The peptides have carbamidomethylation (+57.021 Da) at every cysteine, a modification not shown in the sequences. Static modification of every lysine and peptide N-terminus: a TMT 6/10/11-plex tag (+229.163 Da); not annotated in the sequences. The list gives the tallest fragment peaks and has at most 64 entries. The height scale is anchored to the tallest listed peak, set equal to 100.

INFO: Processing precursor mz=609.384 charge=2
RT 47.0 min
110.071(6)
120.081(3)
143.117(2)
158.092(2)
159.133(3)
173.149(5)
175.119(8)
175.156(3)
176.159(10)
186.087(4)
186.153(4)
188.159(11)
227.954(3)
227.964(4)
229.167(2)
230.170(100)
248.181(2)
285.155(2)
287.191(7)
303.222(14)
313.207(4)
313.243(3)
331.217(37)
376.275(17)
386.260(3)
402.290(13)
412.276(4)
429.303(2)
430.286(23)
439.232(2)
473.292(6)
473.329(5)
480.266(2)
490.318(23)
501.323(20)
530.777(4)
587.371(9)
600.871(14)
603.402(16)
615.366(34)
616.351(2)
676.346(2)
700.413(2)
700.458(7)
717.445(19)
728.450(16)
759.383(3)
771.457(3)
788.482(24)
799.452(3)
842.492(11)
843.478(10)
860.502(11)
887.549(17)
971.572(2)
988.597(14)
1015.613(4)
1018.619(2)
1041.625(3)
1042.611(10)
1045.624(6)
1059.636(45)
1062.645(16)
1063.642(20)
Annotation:
y1	376.28
y2	490.32
y3	603.40
y4	717.45
y5	788.48
y6	887.55
b1	331.22
b2	430.29
b3	501.32
b4	615.37
b5	728.45
b6	842.49
y2-NH3	473.29
y4-NH3	700.41
y5-NH3	771.46
b2-H2O	412.28
a1	303.22
a2	402.29
a3	473.33
a4	587.37
a5	700.46
p-NH3^2	600.87
internal-AN-CO	158.09
internal-AN	186.09
internal-VAN	285.16
intact tag	230.17
Candidate peptides:
1. TVANLNK | high
Elemental formula: C48[13C]8H98N12[15N]2O15; Calculated monoisotopic mass: 1216.7545 Da; Matched intensity: 64%; Bond coverage: 6 of 6; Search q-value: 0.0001; Residues the ladder does not order: none

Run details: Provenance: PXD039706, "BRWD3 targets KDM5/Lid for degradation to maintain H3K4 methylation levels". The sample material stems from Drosophila melanogaster. The sample: material: embryos; time: 18-24 h after egg laying; extract: anti-HA immunoprecipitation; mixed conditions: BRWD3-HA IP and Oregon-R control IP, 3 replicates each. The digesting enzyme was trypsin. Fragment spectra were generated by HCD and measured on Orbitrap Fusion.